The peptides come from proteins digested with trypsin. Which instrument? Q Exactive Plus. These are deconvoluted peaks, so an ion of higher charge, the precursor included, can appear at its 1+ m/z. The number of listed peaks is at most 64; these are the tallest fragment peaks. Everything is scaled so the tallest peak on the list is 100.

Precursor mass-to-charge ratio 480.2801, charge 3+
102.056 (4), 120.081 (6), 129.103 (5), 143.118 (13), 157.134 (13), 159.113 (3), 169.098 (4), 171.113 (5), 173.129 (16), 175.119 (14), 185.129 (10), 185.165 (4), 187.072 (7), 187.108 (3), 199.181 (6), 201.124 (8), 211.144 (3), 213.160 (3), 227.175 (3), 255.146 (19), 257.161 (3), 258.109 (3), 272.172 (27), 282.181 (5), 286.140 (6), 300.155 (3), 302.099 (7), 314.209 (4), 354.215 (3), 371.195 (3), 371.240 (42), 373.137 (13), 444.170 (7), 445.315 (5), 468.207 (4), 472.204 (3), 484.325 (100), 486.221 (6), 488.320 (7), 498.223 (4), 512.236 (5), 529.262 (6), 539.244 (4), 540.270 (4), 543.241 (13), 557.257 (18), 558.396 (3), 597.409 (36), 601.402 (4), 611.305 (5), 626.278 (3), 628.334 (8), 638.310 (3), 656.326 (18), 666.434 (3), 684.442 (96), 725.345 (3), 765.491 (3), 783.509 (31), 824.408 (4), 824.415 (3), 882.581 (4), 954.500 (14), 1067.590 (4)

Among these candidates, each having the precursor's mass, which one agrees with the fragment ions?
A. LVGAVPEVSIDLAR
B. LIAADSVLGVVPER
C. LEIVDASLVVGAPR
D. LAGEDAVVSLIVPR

D - LAGEDAVVSLIVPR.

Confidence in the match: 0.99
Fragment ions:
  175.119 y1+
  272.172 y2+
  371.240 y3+
  484.325 y4+
  597.409 y5+
  684.442 y6+
  783.509 y7+
  882.581 y8+
  185.129 b2+
  371.195 b4+
  486.221 b5+
  557.257 b6+
  656.326 b7+
  255.146 y2-NH3+
  354.215 y3-NH3+
  666.434 y6-H2O+
  468.207 b5-H2O+
  539.244 b6-H2O+
  638.310 b7-H2O+
  824.415 b9-H2O+
  157.134 a2+
  529.262 a6+
  628.334 a7+
  143.118 internal AV-CO
  159.113 internal VS-CO
  169.098 internal VS-H2O
  171.113 internal AV
  173.129 internal SL-CO
  185.165 internal IV-CO
  187.072 internal GE
  187.108 internal VS
  199.181 internal LI-CO
  201.124 internal SL
  213.160 internal IV
  227.175 internal LI
  258.109 internal AGE
  286.140 internal DAV
  302.099 internal GED
  314.209 internal SLI
  373.137 internal AGED
  102.056 imm(E)